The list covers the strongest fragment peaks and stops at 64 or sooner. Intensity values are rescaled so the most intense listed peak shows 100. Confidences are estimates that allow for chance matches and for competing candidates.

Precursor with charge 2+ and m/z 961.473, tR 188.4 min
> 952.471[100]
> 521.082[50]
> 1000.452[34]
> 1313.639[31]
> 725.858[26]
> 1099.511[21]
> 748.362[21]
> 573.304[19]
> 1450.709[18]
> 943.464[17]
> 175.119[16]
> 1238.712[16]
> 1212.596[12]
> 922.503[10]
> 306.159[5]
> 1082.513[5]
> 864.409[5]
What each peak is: y1 175.12, y2 306.16, y12++ 725.86, y6 748.36, b9 922.50, precursor-H2O++ 952.47, y8 1000.45, y9 1099.51, y10 1212.60, y11 1313.64, y12 1450.71
Match: EGTLAHTLVHDALEEMR, probability 99%
PTMs: none
Matched intensity: 73%
Backbone bonds with an ion: 8 of 16
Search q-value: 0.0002
Measured neutral mass: 1920.931 Da
Stretches of unproven order: E1-A5, H10-D11, A12-E15

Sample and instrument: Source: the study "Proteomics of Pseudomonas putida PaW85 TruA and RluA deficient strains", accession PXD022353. The sample was obtained from Pseudomonas putida KT2440. Conditions of this sample: strain: PaW85 (KT2440 isogenic); material: whole cells; genotype: wild type; medium: M9 glucose + casamino acids; time: mid-log phase. Enzyme: trypsin. Instrument for these spectra: LTQ Orbitrap XL.